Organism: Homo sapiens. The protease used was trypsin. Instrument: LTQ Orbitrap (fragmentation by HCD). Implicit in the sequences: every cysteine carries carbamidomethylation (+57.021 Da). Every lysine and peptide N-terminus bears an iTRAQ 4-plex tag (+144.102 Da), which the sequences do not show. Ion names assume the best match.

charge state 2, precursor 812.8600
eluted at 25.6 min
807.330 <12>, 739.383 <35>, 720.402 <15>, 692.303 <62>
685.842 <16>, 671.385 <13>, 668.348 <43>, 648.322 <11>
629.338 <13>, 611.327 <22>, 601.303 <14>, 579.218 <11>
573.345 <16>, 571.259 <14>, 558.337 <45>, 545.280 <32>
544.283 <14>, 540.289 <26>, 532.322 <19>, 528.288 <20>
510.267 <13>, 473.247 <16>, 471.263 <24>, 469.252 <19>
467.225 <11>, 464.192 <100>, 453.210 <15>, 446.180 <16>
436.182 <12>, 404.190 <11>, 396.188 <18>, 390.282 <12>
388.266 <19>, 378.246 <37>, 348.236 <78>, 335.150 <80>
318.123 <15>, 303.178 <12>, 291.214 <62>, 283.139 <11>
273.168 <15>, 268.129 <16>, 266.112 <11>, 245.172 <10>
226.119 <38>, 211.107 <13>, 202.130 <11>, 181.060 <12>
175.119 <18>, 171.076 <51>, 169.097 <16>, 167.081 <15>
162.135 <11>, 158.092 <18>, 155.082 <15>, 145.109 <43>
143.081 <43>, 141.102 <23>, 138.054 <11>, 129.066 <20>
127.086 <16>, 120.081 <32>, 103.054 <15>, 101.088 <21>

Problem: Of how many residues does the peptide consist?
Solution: 12 residues.

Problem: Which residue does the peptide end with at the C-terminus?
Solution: Arginine (R).

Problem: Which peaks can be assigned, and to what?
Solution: 175.119: y1 +R | 335.150: y2 +C | 464.192: y3 +E | 579.218: y4 +D | 692.303: y5 +I | 807.330: y6 +D | 273.168: b1 +Q | 545.280: b4 +SGQ | 158.092: y1-NH3 | 318.123: y2-NH3 | 446.180: y3-H2O | 245.172: a1 | 145.109: tag ion

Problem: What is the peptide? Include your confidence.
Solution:
  QSGQCLDIDECR	firm, 99%

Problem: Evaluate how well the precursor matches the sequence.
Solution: Calculated m/z 812.8624 implies an error of -3.0 ppm.

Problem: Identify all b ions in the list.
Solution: b1 and b4.